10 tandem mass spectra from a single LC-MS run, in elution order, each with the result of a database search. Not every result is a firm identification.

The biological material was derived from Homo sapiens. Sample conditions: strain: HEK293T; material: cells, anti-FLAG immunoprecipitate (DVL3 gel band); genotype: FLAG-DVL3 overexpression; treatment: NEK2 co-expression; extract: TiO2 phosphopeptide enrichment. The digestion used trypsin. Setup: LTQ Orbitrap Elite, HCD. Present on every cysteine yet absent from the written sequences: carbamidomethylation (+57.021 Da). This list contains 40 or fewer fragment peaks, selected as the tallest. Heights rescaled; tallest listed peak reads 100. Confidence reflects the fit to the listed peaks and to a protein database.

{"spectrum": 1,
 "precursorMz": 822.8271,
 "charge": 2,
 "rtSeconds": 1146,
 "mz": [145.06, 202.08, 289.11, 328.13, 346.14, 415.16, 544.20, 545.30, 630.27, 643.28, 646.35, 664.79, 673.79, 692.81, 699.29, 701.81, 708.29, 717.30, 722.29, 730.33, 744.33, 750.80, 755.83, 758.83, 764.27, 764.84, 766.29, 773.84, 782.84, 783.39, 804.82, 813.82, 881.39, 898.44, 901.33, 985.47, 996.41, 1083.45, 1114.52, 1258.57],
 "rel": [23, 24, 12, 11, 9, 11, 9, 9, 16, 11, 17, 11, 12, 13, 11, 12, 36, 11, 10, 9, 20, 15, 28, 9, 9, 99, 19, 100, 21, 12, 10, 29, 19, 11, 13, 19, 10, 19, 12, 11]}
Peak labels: b2 (145.06), b3 (202.08), b4 (289.11), b5-H2O (328.13), b5 (346.14), b6-H2O (415.16), b7-H2O (544.20), y5-H3PO4 (545.30), b13 2+ (630.27), y5 (643.28), y6-H3PO4 (646.35), b14 2+ (673.79), y14-H3PO4 2+ (701.81), b15-H3PO4 2+ (708.29), y13 2+ (722.29), y15-H3PO4 2+ (730.33), y6 (744.33), y14 2+ (750.80), b9 (764.27), prec-H3PO4 2+ (773.84), prec-H2O 2+ (813.82), y7 (881.39), y8-H3PO4 (898.44), b10 (901.33), y9-H3PO4 (985.47), y8 (996.41), y9 (1083.45), y10-H3PO4 (1114.52), y12-H3PO4 (1258.57)
Suggested sequence: SGGSGSESDHTTRSS[Phospho]L (confidence 50%); else SGGSGSESDHTTRS[Phospho]SL (confidence 45%)
The fragments leave the site open.
Taxon: Homo sapiens

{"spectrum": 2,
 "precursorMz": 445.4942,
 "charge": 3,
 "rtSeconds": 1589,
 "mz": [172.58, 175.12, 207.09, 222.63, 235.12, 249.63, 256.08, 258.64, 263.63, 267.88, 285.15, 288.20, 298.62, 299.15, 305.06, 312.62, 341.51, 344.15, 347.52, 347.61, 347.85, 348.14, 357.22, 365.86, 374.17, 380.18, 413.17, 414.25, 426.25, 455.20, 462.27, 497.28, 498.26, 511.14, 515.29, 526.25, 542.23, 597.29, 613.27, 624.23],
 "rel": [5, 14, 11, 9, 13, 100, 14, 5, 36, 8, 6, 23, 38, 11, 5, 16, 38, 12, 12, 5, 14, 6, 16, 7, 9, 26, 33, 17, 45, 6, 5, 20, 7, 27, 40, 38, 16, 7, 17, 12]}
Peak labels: b3-H3PO4 2+ (172.58), y1 (175.12), b2-H3PO4 (207.09), y4-H3PO4 2+ (222.63), b4-H3PO4 2+ (256.08), y2 (288.20), b2 (305.06), b5-H3PO4 2+ (312.62), b3-H3PO4 (344.15), b6-H3PO4 2+ (348.14), y3-H3PO4 (357.22), y3 (455.20), b4-H3PO4 (511.14), y5-H3PO4 (515.29), y4 (542.23), y5 (613.27), b5-H3PO4 (624.23)
Suggested sequence: S[Phospho]HHS[Phospho]LASS[Phospho]LR (confidence 98%)
Elemental formula: C45H78N17O24P3
Calculated monoisotopic mass: 1333.4618 Da
Taxon: Homo sapiens
Order taken from the database: S1-H2, H3-L5

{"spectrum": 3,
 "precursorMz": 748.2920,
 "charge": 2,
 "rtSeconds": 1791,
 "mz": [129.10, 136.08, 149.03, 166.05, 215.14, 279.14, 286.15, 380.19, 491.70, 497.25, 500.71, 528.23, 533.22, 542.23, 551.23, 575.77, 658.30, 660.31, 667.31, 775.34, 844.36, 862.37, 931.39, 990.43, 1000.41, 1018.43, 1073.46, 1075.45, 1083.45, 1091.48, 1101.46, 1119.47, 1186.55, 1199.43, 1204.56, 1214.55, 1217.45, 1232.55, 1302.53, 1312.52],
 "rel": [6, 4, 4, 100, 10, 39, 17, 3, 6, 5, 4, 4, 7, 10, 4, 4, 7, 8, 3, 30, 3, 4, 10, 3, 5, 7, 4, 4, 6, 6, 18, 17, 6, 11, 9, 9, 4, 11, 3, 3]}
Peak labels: imm(Y) (136.08), y1 (166.05), y2-CH4SO (215.14), y2 (279.14), b2 (286.15), y3 (380.19), b5 (497.25), b6 (660.31), b7 (775.34), b8-H2O (844.36), b8 (862.37), b9-H3PO4 (931.39), b10-H3PO4 (1018.43), b11-H3PO4 (1119.47), b11-H2O (1199.43), b11 (1217.45), b12-H3PO4 (1232.55), b12-H2O (1312.52)
Suggested sequence: REPGGYDSS[Phospho]STLM[Oxidation] (confidence 85%); else REPGGYDSSS[Phospho]TLM[Oxidation] (confidence 10%)
The fragments leave the site open.
Elemental formula: C57H91N16O27PS
Calculated monoisotopic mass: 1494.5698 Da
Taxon: Homo sapiens
Specificity: one end was not made by the enzyme
Order taken from the database: R1-E2, P3-G5, S9-S10

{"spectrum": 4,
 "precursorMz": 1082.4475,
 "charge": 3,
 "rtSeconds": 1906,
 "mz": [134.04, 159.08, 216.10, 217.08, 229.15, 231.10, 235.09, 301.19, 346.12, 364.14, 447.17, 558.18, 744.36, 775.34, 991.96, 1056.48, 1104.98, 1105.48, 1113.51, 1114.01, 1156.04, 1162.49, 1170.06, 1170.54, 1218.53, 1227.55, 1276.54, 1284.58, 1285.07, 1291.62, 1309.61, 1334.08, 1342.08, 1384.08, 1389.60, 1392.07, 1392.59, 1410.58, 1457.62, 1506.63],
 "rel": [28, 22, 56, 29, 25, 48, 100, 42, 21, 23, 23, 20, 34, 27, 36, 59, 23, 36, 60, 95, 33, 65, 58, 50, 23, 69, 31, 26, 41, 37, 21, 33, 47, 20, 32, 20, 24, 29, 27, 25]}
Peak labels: y1 (134.04), b2 (159.08), b3 (216.10), y2-H2O (217.08), TE internal (231.10), y2 (235.09), y3-H2O (346.12), y3 (364.14), y4-H2O (447.17), b8 (744.36), b21-H3PO4 2+ (991.96), b22-H3PO4 2+ (1056.48), b11 (1105.48), b23-H3PO4 2+ (1113.51), b23-H3PO4 2+ 13C (1114.01), b23 2+ (1162.49), b24-H3PO4 2+ (1170.06), b25-H3PO4 2+ (1227.55), b25 2+ (1276.54), b26-H3PO4 2+ (1284.58), b13-H3PO4 (1291.62), b13 (1389.60), y28-H2O 2+ (1506.63)
Suggested sequence: TGGIGDSRPPS[Phospho]FHPHAGGGSQENLDNDTETD (confidence 60%); else TGGIGDSRPPSFHPHAGGGS[Phospho]QENLDNDTETD (confidence 35%)
The fragments leave the site open.
Taxon: Homo sapiens

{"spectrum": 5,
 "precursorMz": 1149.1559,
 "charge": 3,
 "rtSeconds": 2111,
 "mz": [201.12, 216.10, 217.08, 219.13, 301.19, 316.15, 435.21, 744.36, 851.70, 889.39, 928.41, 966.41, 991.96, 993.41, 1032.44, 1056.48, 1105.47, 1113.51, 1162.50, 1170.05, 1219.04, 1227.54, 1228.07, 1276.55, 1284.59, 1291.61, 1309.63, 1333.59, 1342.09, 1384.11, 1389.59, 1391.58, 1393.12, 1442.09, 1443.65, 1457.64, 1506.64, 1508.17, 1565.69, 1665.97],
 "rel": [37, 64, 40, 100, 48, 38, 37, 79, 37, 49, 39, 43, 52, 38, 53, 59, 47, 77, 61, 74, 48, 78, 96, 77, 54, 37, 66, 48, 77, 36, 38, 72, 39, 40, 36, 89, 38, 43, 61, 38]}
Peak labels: y2-H2O (201.12), b3 (216.10), DT internal (217.08), y2 (219.13), y3-H2O (316.15), y4 (435.21), b8 (744.36), b21-H3PO4 2+ (991.96), b21-NH3 2+ (1032.44), b22-H3PO4 2+ (1056.48), b22 2+ (1105.47), b23-H3PO4 2+ (1113.51), b23 2+ (1162.50), b24-H3PO4 2+ (1170.05), b24 2+ (1219.04), b25-H3PO4 2+ (1227.54), b25 2+ (1276.55), b26-H3PO4 2+ (1284.59), b13-H2O (1291.61), b13 (1309.63), b26 2+ (1333.59), b27-H3PO4 2+ (1342.09)
Suggested sequence: TGGIGDSRPPSFHPHAGGGS[Phospho]QENLDNDTETDSL (confidence 50%); else TGGIGDSRPPS[Phospho]FHPHAGGGSQENLDNDTETDSL (confidence 35%)
The fragments leave the site open.
Taxon: Homo sapiens

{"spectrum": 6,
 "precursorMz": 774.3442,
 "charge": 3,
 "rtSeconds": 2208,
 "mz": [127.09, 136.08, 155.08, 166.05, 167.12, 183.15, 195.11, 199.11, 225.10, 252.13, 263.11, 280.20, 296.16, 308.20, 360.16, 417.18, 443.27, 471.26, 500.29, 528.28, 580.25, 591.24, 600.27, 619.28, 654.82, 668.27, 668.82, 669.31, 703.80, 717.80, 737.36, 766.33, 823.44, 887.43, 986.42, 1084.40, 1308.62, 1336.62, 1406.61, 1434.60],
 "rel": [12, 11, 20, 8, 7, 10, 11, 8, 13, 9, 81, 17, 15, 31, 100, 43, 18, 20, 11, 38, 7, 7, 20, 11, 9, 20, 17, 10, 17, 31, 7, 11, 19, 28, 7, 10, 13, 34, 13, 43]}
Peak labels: GP-CO internal (127.09), imm(Y) (136.08), GP internal (155.08), y1 (166.05), PP-CO internal (167.12), PP internal (195.11), y2-CH4SO (199.11), b2 (225.10), GPP internal (252.13), y2 (263.11), y3-CH4SO (296.16), PPL internal (308.20), y3 (360.16), y4 (417.18), PPLY internal (471.26), PPLYG internal (528.28), y5 (580.25), b10 2+ (591.24), b5 (600.27), b12-H3PO4 2+ (619.28), b12 2+ (668.27), b13-H3PO4 2+ (668.82), b13 2+ (717.80), b14 2+ (766.33), y8-CH4SO (823.44), y8 (887.43), b9-H3PO4 (986.42), b9 (1084.40), b13-H3PO4 (1336.62), a13 (1406.61), b13 (1434.60)
Suggested sequence: SHHTHPS[Phospho]YGPPGVPPLYGPPM[Oxidation] (confidence 98%)
Elemental formula: C103H146N27O31PS
Calculated monoisotopic mass: 2320.0136 Da
Taxon: Homo sapiens
Specificity: one end was not made by the enzyme
Order taken from the database: S1-H2, H3-H5, P6-G9, P11-G12, P15-L16

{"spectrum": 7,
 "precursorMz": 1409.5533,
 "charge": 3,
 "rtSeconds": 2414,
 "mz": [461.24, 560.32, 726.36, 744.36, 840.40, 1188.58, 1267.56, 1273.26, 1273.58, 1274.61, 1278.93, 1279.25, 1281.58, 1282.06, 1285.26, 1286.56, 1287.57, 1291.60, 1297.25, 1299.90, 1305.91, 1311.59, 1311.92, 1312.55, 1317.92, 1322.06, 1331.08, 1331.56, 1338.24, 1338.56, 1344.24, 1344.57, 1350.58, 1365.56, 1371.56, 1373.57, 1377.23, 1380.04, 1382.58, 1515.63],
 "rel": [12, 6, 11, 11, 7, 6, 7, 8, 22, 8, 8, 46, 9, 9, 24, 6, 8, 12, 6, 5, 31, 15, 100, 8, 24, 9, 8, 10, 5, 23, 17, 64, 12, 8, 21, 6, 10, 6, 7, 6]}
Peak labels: y4 (461.24), y5 (560.32), b8-H3PO4 (726.36), y7 (840.40), y11-H3PO4 (1188.58), y11 (1286.56), y11 13C (1287.57), y13 (1515.63)
Suggested sequence: T[Phospho]GGIGDSRPPS[Phospho]FHPHAGGGS[Phospho]QENLDNDTETDS[Phospho]LVSAQR (confidence 20%); else TGGIGDS[Phospho]RPPS[Phospho]FHPHAGGGS[Phospho]QENLDNDTETDS[Phospho]LVSAQR (confidence 20%); else T[Phospho]GGIGDS[Phospho]RPPSFHPHAGGGS[Phospho]QENLDNDTETDS[Phospho]LVSAQR (confidence 5%)
The fragments leave the site open.

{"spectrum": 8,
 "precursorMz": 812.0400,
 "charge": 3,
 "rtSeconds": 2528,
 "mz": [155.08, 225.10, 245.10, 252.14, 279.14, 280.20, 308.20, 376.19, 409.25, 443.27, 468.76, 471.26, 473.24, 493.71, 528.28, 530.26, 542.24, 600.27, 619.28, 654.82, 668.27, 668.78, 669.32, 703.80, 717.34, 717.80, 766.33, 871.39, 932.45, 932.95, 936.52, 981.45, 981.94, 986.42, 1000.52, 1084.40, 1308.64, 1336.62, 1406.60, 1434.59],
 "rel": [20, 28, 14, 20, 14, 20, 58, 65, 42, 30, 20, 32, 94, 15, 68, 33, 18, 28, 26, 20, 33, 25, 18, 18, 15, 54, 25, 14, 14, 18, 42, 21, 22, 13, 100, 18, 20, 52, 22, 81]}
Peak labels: GP internal (155.08), b2 (225.10), PM[Oxidation] internal (245.10), GPP internal (252.14), y2 (279.14), PPL internal (308.20), y3 (376.19), y4-CH4SO (409.25), PPLY internal (471.26), y4 (473.24), b9-H3PO4 2+ (493.71), PPLYG internal (528.28), y5 (530.26), b10-H3PO4 2+ (542.24), b5 (600.27), b12-H3PO4 2+ (619.28), b12 2+ (668.27), b14-H3PO4 2+ (717.34), b13 2+ (717.80), b14 2+ (766.33), b16 2+ (871.39), b18-H3PO4 2+ (932.45), b18-H3PO4 2+ 13C (932.95), y9-CH4SO (936.52), b18 2+ (981.45), b9-H3PO4 (986.42), y9 (1000.52), b9 (1084.40), b13-H3PO4 (1336.62), a13 (1406.60), b13 (1434.59)
Suggested sequence: SHHTHPS[Phospho]YGPPGVPPLYGPPM[Oxidation]L (confidence 98%)
Elemental formula: C109H157N28O32PS
Calculated monoisotopic mass: 2433.0977 Da
Taxon: Homo sapiens
Specificity: one end was not made by the enzyme
Order taken from the database: S1-H2, H3-H5, P6-G9, P10-G12, P15-L16, M21-L22

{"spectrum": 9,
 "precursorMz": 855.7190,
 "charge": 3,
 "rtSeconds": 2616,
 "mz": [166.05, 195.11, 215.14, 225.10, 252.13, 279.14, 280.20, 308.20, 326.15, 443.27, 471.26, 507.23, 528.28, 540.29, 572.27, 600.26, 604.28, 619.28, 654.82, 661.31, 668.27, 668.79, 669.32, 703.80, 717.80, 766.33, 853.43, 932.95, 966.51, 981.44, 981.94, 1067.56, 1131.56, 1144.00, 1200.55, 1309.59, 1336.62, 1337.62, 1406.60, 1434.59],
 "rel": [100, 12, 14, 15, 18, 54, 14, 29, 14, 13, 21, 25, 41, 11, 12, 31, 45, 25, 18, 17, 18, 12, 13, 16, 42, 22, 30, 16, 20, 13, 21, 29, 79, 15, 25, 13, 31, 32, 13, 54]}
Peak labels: y1 (166.05), PP internal (195.11), y2-CH4SO (215.14), b2 (225.10), GPP internal (252.13), y2 (279.14), PPL internal (308.20), PPM internal (326.15), PPLY internal (471.26), y4 (507.23), PPLYG internal (528.28), y5-CH4SO (540.29), b5 (600.26), y5 (604.28), b12-H3PO4 2+ (619.28), y6 (661.31), b12 2+ (668.27), b13 2+ (717.80), b14 2+ (766.33), b18 2+ (981.44), b18 2+ 13C (981.94), y10-CH4SO (1067.56), y10 (1131.56), b21 2+ (1144.00), b22 2+ (1200.55), b13-H3PO4 (1336.62), b13-H3PO4 13C (1337.62), a13 (1406.60), b13 (1434.59)
Suggested sequence: SHHTHPS[Phospho]YGPPGVPPLYGPPMLM[Oxidation] (confidence 70%); else SHHTHPSY[Phospho]GPPGVPPLYGPPMLM[Oxidation] (confidence 15%)
The fragments leave the site open.
Taxon: Homo sapiens

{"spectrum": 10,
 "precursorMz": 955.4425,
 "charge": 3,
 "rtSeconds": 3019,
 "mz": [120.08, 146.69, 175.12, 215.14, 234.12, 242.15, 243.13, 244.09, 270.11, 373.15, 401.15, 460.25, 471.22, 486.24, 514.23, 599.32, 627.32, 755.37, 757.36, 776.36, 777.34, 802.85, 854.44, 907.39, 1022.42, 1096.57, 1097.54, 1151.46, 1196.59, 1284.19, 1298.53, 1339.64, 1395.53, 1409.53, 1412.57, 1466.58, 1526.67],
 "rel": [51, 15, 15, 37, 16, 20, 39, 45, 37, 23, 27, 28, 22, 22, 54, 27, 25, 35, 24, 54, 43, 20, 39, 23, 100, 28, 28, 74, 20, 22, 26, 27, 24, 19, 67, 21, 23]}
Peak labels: imm(F) (120.08), y1 (175.12), a2 (215.14), LQ internal (242.15), b2 (243.13), NE internal (244.09), PGD internal (270.11), PGDM internal (401.15), y4 (460.25), PGDML internal (514.23), PGDMLL internal (627.32), y7 (776.36), y8 (907.39), y9 (1022.42), b10 (1096.57), y10 (1151.46), y11 (1298.53), b12 (1339.64), y12-NH3 (1395.53), y12 (1412.57)
Suggested sequence: IEPGDMLLQVNEINFEN[Deamidated]MSNDDAVR (confidence 80%); else IEPGDMLLQVNEINFENMSN[Deamidated]DDAVR (confidence 10%)
The fragments leave the site open.
Taxon: Homo sapiens